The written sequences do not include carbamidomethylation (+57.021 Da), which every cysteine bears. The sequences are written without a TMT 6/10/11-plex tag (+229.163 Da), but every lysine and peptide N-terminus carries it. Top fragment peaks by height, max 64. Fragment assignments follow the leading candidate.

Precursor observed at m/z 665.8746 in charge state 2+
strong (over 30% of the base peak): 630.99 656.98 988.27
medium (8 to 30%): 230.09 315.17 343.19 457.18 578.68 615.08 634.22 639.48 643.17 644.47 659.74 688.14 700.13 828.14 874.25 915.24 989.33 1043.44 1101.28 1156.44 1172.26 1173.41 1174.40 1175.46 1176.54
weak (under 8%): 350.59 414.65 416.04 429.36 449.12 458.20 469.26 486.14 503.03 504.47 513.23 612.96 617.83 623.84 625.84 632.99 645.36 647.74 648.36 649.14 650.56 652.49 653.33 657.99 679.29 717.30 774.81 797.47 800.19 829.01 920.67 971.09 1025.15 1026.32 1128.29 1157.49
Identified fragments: 416.04 y3, 503.03 y4, 630.99 y5, 688.14 y6, 874.25 y7, 988.27 y8, 343.19 b1, 457.18 b2, 643.17 b3, 700.13 b4, 828.14 b5, 915.24 b6, 1043.44 b7, 1156.44 b8, 315.17 a1, 615.08 a3, 656.98 precursor-H2O^2, 458.20 b2 isotope, 829.01 b5 isotope, 989.33 y8 isotope, 1157.49 b8 isotope
Sequence: INWGQSQLR
Confidence: confident
PTMs: only the fixed ones | Monoisotopic mass: 1329.7356 Da | Cleavages seen: 8 of 8

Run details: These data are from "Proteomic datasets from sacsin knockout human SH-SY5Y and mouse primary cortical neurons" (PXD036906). Biological source: Mus musculus. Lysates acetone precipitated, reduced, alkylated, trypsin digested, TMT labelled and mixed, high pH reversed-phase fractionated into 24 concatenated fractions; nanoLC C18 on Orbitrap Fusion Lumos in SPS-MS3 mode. Digest: trypsin. Dissociation method: CID. Fragment m/z values are accurate only to about 0.5.